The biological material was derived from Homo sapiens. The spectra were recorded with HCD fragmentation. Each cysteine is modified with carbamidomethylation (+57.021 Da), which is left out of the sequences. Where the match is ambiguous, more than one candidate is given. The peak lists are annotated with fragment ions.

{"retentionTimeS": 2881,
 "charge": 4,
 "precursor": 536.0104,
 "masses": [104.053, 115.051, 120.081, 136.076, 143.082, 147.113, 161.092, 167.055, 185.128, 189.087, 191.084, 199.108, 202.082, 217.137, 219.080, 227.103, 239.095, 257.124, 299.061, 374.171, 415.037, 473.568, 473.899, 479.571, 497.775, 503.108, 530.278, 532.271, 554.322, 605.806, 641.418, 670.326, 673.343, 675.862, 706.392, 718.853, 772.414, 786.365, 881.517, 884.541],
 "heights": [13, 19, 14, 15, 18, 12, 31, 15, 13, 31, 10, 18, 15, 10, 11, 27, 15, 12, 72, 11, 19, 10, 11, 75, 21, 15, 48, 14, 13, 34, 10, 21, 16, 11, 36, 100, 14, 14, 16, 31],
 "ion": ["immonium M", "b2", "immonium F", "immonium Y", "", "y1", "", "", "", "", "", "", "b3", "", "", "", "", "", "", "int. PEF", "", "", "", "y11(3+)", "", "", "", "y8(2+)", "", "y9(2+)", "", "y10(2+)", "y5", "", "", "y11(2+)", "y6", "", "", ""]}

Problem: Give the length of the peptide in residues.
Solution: It contains 19 residues.

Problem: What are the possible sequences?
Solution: GGSMLASTPEFYQVCHTKK
Estimated probability: 0.99